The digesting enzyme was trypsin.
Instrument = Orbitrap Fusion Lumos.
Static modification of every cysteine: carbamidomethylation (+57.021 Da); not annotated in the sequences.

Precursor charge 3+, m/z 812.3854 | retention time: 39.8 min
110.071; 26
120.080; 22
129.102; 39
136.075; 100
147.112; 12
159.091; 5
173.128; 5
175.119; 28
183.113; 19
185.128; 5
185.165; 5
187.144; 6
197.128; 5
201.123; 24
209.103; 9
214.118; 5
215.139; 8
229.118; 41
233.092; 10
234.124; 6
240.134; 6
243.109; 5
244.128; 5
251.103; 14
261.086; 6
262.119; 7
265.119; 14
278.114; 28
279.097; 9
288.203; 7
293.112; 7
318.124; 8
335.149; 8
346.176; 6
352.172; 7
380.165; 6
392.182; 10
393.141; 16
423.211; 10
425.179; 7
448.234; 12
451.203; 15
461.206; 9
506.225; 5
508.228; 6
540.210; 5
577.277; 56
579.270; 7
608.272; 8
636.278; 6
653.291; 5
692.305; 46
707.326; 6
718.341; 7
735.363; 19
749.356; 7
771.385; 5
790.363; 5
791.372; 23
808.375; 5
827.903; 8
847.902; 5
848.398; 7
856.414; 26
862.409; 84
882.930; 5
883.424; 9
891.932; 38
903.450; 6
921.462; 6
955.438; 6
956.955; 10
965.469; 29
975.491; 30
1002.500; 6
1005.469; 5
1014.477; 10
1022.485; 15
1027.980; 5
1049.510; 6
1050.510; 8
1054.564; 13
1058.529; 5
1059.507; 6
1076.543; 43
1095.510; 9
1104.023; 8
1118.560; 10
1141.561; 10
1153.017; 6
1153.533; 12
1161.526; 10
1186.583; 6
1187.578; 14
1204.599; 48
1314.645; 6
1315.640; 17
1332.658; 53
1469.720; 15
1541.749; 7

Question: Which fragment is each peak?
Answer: 175.12: y_1, 335.15: y_2, 448.23: y_3, 577.28: y_4, 692.31: y_5, 791.37: y_6, 862.41: y_7, 975.49: y_8, 1076.54: y_9, 1204.60: y_10, 1332.66: y_11, 1469.72: y_12, 735.36: y_12(2+), 827.90: y_14(2+), 856.41: y_15(2+), 891.93: y_16(2+), 965.47: y_17(2+), 1022.49: y_18(2+), 1104.02: y_19(2+), 1161.53: y_20(2+), 229.12: b_2, 392.18: b_3, 506.23: b_4, 653.29: b_5, 318.12: y_2-NH3, 1058.53: y_9-H2O, 1059.51: y_9-NH3, 1186.58: y_10-H2O, 1187.58: y_10-NH3, 1314.65: y_11-H2O, 1315.64: y_11-NH3, 847.90: y_15-NH3(2+), 882.93: y_16-H2O(2+), 883.42: y_16-NH3(2+), 956.96: y_17-NH3(2+), 1095.51: y_19-NH3(2+), 1153.02: y_20-NH3(2+), 201.12: a_2, 185.13: internal IA, 187.14: internal TI-CO, 197.13: internal TI-H2O, 209.10: internal AH, 215.14: internal TI, 234.12: internal NF-CO, 243.11: internal AGN, 251.10: internal DY-CO, 262.12: internal NF, 278.11: internal YN, 279.10: internal DY, 380.17: internal GNAH, 393.14: internal DYN, 425.18: internal YNF, 451.20: internal NAHQ, 540.21: internal DYNF, 110.07: H immonium, 120.08: F immonium, 136.08: Y immonium, 848.40: y_15-NH3(2+) 13C

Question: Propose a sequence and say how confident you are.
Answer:
* IDYNFAGNAHQQTIAVDELCR, probability 0.99

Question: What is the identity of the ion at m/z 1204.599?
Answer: The ion observed at m/z 1204.599 is y_10. It represents the last 10 residues (QTIAVDELCR), charge 1+.

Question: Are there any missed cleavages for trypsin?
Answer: Zero missed sites.